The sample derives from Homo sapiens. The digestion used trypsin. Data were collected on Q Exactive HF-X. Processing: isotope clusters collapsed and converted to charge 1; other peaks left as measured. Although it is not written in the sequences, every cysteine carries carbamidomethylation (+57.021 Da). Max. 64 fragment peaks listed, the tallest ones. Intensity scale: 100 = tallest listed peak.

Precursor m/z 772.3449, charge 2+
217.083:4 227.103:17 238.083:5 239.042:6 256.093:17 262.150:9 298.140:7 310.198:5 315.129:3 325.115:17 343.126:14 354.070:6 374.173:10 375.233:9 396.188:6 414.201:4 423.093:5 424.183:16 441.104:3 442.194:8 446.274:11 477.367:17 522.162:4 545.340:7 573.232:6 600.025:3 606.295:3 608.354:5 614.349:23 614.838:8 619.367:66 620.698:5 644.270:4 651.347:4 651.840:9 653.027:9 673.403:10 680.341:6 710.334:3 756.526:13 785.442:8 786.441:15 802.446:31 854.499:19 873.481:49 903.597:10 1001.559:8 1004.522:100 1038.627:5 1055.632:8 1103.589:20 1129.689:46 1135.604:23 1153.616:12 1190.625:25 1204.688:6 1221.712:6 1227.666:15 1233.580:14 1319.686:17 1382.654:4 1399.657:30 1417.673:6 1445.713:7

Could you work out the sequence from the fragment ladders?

Neutral precursor mass: 1542.675 Da, from m/z 772.3449 at charge 2+.

y ions read from the C-terminal end; the starting point is water plus a proton (19.018):
y2 262.150: +243.132 = a gap consistent with D + K, or R + S
y3 375.233: +113.083 = L/I
y4 446.274: +71.041 = A
y5 545.340: +99.066 = V
y6 673.403: +128.063 = Q
y7 802.446: +129.043 = E
y8 873.481: +71.035 = A
y9 1004.522: +131.041 = M
y10 1103.589: +99.067 = V
y11 1190.625: +87.036 = S
Gap from the last y ion to MH+: 353.06 = a gap, not read here

The b ions, taken from the N-terminus, build up from a proton (1.007):
b 239.042: +238.035 = a gap, not read here
b 354.070: +115.028 = D
b 441.104: +87.034 = S

So far the sequence reads (238.035 Da)DSVMAEQVAL(243.132 Da), with masses in place of the unread parts. L stands for leucine or isoleucine, which have the same mass.

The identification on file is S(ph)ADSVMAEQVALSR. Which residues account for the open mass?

S(ph)A accounts for the 238.035 gap (calc. 238.035).
SR accounts for the 243.132 gap (calc. 243.133).
Peptide mass: 1542.675 Da (calculated).

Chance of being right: 0.99
Assigned peaks: 239.04 = b2+; 256.09 = b3-H3PO4+; 262.15 = y2+; 343.13 = b4-H3PO4+; 354.07 = b3+; 375.23 = y3+; 423.09 = b4-H2O+; 441.10 = b4+; 442.19 = b5-H3PO4+; 446.27 = y4+; 522.16 = b5-H2O+; 545.34 = y5+; 573.23 = b6-H3PO4+; 644.27 = b7-H3PO4+; 673.40 = y6+; 680.34 = y13-NH3++; 802.45 = y7+; 873.48 = y8+; 1004.52 = y9+; 1103.59 = y10+; 1190.63 = y11+